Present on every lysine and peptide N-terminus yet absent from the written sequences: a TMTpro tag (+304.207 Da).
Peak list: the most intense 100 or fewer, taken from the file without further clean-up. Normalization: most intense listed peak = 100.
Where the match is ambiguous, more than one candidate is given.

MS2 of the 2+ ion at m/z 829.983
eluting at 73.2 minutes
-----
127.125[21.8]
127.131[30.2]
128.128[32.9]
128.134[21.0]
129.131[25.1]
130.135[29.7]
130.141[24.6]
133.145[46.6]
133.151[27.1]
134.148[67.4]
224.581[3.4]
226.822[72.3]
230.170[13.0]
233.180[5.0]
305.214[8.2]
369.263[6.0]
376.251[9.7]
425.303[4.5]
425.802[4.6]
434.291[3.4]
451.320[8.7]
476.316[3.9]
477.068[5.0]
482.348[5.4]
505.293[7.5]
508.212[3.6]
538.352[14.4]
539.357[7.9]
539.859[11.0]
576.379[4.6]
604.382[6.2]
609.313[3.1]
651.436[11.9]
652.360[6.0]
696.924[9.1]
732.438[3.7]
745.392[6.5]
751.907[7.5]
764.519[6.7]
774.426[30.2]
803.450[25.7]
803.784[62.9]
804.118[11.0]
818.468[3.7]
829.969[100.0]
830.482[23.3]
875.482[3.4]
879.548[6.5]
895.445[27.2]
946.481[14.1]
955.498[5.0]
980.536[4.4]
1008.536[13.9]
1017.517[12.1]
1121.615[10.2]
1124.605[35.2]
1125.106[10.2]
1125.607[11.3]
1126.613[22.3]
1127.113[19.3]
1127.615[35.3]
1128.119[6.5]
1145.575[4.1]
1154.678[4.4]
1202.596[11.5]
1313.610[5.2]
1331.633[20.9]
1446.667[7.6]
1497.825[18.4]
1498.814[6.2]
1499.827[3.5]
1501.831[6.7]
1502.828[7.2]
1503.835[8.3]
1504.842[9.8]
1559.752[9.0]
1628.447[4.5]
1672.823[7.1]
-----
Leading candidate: AEFQDIISK (confidence 0.99)
Modified residues: only the fixed ones
Calculated mass: 1657.9536 Da
Cleavages seen: 8 of 8
Measured neutral mass: 1657.951 Da
Identified fragments:
| m/z | ion |
|---|---|
| 127.125 | reporter ion |
| 127.131 | reporter ion |
| 128.128 | reporter ion |
| 128.134 | reporter ion |
| 129.131 | reporter ion |
| 130.135 | reporter ion |
| 130.141 | reporter ion |
| 133.145 | reporter ion |
| 133.151 | reporter ion |
| 134.148 | reporter ion |
| 305.214 | whole tag |
| 376.251 | b1 |
| 434.291 | y1-NH3 |
| 451.320 | y1 |
| 505.293 | b2 |
| 538.352 | y2 |
| 539.357 | y2 isotope |
| 651.436 | y3 |
| 652.360 | b3 |
| 764.519 | y4 |
| 879.548 | y5 |
| 895.445 | b5 |
| 980.536 | a6 |
| 1008.536 | b6 |
| 1121.615 | b7 |
| 1154.678 | y7 |

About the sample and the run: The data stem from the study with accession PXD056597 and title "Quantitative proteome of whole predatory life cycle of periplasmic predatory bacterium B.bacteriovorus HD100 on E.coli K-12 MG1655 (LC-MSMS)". The biological source of the sample is Bdellovibrio bacteriovorus HD100. Experimental condition: strain: HD100 and K-12 MG1655; material: cell pellet; genotype: wild type; medium: Ca/HEPES buffer. Digestion was done with trypsin. Data were collected on Orbitrap Fusion Lumos.